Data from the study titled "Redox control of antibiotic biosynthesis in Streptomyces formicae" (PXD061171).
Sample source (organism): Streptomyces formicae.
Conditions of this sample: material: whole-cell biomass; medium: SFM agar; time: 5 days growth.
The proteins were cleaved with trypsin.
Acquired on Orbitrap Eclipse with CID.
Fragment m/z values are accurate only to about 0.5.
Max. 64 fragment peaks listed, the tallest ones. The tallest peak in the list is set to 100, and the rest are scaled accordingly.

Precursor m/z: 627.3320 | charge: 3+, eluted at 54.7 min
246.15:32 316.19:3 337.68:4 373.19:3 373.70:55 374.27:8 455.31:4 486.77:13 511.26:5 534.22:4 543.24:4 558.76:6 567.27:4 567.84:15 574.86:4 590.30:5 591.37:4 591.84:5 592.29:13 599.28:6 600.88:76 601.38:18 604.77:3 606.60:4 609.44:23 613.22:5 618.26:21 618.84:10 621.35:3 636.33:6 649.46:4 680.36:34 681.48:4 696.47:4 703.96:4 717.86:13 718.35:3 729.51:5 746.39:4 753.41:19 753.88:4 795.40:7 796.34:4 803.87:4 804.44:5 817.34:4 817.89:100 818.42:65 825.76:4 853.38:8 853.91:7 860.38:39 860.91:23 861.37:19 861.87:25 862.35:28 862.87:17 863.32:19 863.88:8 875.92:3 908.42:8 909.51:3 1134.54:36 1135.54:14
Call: (tmtpro)-AVRDPELDAYAEAR (99%)
PTMs: a TMTpro tag on the N-terminus
Formula: C75[13C]7H131N21[15N]2O27
Bond coverage: 8 of 13
Peak identities: 246.15 y2, 373.70 b4++, 486.77 b6++, 543.24 b7++, 567.84 y10++, 600.88 b8++, 609.44 y5, 636.33 b9++, 680.36 y6, 681.48 y6 isotope, 717.86 b10++, 729.51 b4-NH3, 746.39 b4, 795.40 y7, 796.34 y7 isotope, 817.89 b12++, 853.38 b13++, 908.42 y8, 909.51 y8 isotope, 1134.54 y10, 1135.54 y10 isotope